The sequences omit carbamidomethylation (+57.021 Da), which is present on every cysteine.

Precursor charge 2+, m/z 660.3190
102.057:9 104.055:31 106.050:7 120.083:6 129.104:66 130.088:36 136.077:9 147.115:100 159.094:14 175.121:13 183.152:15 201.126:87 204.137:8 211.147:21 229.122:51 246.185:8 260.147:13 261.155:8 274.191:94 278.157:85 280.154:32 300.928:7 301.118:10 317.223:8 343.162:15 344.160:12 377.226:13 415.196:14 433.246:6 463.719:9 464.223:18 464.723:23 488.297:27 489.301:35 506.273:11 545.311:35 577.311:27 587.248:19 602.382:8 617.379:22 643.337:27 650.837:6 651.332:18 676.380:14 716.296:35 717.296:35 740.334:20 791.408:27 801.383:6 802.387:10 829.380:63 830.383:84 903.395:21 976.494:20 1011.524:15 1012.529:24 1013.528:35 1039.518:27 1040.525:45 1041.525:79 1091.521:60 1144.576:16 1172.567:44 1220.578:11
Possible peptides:
  VEDGQDVAEMVK [99%]
Modifications: none
Formula: C54H90N14O22S
Error: +12.1 ppm
Matched intensity: 32%
Backbone bonds with an ion: 9 of 11
Measured neutral mass: 1318.623 Da
Fragment ions: y1 at 147.115; a2 at 201.126; y1-H2O at 129.104; y10 at 1091.521; b2 at 229.122; y1-NH3 at 130.088; M immonium at 104.055; y7 at 791.408; y5 at 577.311; y9 at 976.494; y6 at 676.380; y3 at 377.226; y4 at 506.273; internal-DGQ at 301.118; E immonium at 102.057; y2 at 246.185
Apparently also in the isolation window: REEGDELPIMK (2+, m/z 658.84): y2 at 278.157; y4 at 488.297; b5 at 587.248; b6 at 716.296; b7 at 829.380; b9 at 1039.518

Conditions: Recorded for this sample: material: bacterial cells; medium: meat simulation medium; time: exponential growth phase. The enzyme used for digestion was trypsin. Spectra were acquired by HCD fragmentation; the instrument was Q Exactive HF-X.